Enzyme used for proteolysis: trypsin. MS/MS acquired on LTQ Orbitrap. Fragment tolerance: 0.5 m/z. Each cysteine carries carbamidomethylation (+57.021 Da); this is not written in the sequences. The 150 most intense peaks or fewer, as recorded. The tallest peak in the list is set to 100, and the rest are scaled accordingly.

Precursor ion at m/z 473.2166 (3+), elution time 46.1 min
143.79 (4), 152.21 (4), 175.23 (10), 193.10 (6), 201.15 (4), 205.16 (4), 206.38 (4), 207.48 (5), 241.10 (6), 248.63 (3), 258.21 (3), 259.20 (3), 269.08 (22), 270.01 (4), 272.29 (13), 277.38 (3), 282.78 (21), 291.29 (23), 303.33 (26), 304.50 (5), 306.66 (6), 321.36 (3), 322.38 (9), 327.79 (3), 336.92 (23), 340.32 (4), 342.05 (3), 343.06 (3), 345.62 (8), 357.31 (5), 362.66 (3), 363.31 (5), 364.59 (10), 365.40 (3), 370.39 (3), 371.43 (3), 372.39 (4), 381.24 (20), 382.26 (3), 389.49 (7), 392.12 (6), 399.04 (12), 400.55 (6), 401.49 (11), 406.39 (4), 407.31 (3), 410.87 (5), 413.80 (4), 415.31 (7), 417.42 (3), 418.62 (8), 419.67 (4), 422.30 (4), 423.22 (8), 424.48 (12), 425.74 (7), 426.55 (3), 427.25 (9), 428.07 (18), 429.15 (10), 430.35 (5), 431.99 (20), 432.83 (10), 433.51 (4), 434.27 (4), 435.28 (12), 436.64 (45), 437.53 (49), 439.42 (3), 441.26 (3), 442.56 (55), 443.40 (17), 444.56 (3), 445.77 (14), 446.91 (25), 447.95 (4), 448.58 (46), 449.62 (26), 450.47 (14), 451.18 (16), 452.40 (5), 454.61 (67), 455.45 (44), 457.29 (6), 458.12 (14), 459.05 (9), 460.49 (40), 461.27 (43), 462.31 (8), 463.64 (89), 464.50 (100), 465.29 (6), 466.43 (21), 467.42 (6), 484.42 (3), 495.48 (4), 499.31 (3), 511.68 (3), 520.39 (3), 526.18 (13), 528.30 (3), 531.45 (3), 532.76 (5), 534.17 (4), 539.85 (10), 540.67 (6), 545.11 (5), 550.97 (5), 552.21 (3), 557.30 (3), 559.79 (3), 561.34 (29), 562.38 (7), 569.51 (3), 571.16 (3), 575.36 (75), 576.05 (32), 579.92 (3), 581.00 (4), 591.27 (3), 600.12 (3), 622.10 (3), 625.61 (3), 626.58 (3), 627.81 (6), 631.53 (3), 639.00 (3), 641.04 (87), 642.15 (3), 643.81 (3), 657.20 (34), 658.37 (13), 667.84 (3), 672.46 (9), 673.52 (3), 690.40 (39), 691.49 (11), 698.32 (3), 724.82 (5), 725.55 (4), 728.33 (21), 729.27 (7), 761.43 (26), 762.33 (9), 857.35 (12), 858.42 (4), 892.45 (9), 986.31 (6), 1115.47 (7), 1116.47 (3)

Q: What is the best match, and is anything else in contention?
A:
1. HMAWMAEEEKR: 99%

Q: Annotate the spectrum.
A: [(175.23, "y1"), (303.33, "y2"), (561.34, "y4"), (690.40, "y5"), (761.43, "y6"), (381.24, "y6^2"), (892.45, "y7"), (446.91, "y7^2"), (539.85, "y8^2"), (575.36, "y9^2"), (641.04, "y10^2"), (269.08, "b2"), (526.18, "b4"), (657.20, "b5"), (728.33, "b6"), (364.59, "b6^2"), (857.35, "b7"), (1115.47, "b9"), (241.10, "a2"), (562.38, "y4 M+1"), (658.37, "b5 M+1"), (691.49, "y5 M+1"), (729.27, "b6 M+1"), (762.33, "y6 M+1"), (858.42, "b7 M+1"), (1116.47, "b9 M+1")]

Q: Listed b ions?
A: b2, b4, b5, b6, b7 and b9.